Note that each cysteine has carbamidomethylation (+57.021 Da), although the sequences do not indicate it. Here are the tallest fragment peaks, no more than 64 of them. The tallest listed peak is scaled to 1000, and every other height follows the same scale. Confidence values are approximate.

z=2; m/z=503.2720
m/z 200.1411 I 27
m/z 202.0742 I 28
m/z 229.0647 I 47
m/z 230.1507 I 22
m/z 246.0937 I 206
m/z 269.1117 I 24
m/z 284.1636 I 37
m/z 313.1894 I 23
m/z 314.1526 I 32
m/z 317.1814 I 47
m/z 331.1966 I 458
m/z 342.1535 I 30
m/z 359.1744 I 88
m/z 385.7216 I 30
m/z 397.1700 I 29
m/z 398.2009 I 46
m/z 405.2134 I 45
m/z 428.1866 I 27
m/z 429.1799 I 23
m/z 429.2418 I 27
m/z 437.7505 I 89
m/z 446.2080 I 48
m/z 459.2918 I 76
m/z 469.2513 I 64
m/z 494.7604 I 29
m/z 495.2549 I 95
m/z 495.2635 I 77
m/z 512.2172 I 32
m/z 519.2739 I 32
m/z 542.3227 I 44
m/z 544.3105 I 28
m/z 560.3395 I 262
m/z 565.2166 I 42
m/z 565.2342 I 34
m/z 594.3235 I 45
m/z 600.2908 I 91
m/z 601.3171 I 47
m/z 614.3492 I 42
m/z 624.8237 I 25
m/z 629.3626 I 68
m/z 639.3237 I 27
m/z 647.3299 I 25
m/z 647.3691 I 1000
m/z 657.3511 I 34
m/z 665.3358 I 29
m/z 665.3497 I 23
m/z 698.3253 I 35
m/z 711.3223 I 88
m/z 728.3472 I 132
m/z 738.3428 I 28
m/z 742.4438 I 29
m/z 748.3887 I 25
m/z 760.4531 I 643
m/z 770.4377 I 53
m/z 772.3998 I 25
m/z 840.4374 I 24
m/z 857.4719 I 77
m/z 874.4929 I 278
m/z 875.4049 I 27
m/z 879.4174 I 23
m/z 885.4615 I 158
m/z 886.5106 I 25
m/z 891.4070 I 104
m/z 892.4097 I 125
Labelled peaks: {"331.20": "y3", "459.29": "y4", "230.15": "y4(2+)", "560.34": "y5", "647.37": "y6", "760.45": "y7", "874.49": "y8", "437.75": "y8(2+)", "246.09": "b2", "359.17": "b3", "446.21": "b4", "772.40": "b7", "313.19": "y3-18", "542.32": "y5-18", "629.36": "y6-18", "742.44": "y7-18", "857.47": "y8-17", "429.24": "y8-17(2+)", "229.06": "b2-17", "342.15": "b3-17", "429.18": "b4-17", "494.76": "prec-17(2+)", "317.18": "int STK"}
ID: MNISTKPSK
Posterior probability: 0.99
Alternative assignments: none found
Elemental formula: C42H76N12O14S; Monoisotopic mass: 1004.5325 Da; Error: -3.0 ppm; Share of listed intensity explained: 65%; Cleavages seen: 7 of 8; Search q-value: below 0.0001; Observed mass: 1004.529 Da; Order not fixed by the main ion series: S8-K9
Looks chimeric with: IYQMHANK [z=2] - b3 405.21, y4 469.25, y5 600.29, y6 728.35, y7 891.41

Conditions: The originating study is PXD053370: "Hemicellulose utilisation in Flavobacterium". The biological source of the sample is Flavobacterium sp. F52. The sample: strain: DSM2064 (UW101); material: whole cells; medium: minimal A medium with xyloglucan. Enzymatic digestion was performed using trypsin. Measurements were performed with Orbitrap Fusion as the instrument.